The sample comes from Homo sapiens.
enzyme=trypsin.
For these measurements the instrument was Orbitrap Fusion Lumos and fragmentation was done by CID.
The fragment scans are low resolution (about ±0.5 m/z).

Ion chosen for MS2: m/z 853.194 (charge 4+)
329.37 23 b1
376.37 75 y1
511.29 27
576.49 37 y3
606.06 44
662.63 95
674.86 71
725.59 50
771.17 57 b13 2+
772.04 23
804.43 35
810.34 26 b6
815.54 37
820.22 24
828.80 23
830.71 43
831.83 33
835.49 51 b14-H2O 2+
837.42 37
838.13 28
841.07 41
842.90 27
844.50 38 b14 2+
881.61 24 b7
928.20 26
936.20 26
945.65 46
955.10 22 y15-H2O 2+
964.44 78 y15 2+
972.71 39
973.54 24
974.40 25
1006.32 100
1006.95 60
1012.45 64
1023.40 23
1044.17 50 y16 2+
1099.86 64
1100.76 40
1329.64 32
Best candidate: [+229.1629]-VPGITIATDIIC[+57.0215]GFPGETDQDFQETVK[+229.1629]
Confidence: good, 90%
Other candidates: none close
Mods: a TMT 6/10/11-plex tag on the N-terminus, carbamidomethylation on C12 and a TMT 6/10/11-plex tag on K27
Formula: C146[13C]8H243N33[15N]2O49S
Theoretical neutral mass: 3408.7529 Da
Intensity explained: 29%
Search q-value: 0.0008
Protein match: Threonylcarbamoyladenosine tRNA methylthiotransferase (CDKAL1, Q5VV42)
Species: Homo sapiens
Order taken from the database: P2-I6, T8-I11, P15-E24, T25-V26